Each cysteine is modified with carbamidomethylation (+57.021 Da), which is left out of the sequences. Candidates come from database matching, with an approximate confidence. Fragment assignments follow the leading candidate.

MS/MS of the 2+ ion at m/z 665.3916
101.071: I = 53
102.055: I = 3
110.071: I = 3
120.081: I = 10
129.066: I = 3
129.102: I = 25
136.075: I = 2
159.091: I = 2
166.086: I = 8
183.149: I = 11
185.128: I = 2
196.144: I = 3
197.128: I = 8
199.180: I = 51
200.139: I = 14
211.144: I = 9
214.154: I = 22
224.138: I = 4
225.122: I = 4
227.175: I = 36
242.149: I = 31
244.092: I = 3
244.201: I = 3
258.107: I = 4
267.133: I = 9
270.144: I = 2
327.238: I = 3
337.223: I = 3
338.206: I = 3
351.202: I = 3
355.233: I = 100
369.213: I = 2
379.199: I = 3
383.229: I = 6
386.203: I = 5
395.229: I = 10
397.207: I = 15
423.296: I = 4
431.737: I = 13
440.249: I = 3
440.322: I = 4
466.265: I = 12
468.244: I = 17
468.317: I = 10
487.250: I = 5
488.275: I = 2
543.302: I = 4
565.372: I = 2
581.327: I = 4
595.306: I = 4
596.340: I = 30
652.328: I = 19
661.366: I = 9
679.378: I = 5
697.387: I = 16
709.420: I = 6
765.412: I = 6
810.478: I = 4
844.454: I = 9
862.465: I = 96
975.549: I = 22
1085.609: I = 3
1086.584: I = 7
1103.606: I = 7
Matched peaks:
101.07,imm(Q)
102.06,imm(E)
120.08,imm(F)
166.09,y1
183.15,internal-LP-CO
199.18,a2
200.14,internal-AK
211.14,internal-LP
214.15,internal-LQ-CO
227.18,b2
242.15,internal-LQ
258.11,internal-GEA
267.13,y2
327.24,a3
337.22,b3-H2O
338.21,b3-NH3
355.23,b3
386.20,internal-GEAK
395.23,y3
397.21,internal-PIGE
431.74,y8(2+)
440.32,a4
466.27,y4
468.24,internal-PIGEA
468.32,b4
488.28,y9(2+)
543.30,y10-H2O(2+)
565.37,b5
595.31,y5
596.34,internal-PIGEAK
652.33,y6
765.41,y7
844.45,y8-H2O
862.47,y8
975.55,y9
1086.58,y10-NH3
1103.61,y10
Candidate peptides:
1. LLQLPIGEAKTF (prob. 99%)
Formula: C63H104N14O17 | Theoretical neutral mass: 1328.7704 Da | Share of listed intensity explained: 83% | Bond coverage: 10 of 11 | From protein: Ribosome-releasing factor 2, mitochondrial (GFM2, Q969S9) | Species: Homo sapiens | Observed mass: 1328.769 Da | Order not shown by the fragments: none

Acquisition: The biological source of the sample is Homo sapiens. Sample conditions: material: prefrontal cortex, sarkosyl-insoluble filament extract; clinical group: FTLD-TDP type C; extract: sarkosyl-insoluble, chymotrypsin digest; fraction: 2. Digest: chymotrypsin. Measured on Q Exactive Plus (HCD).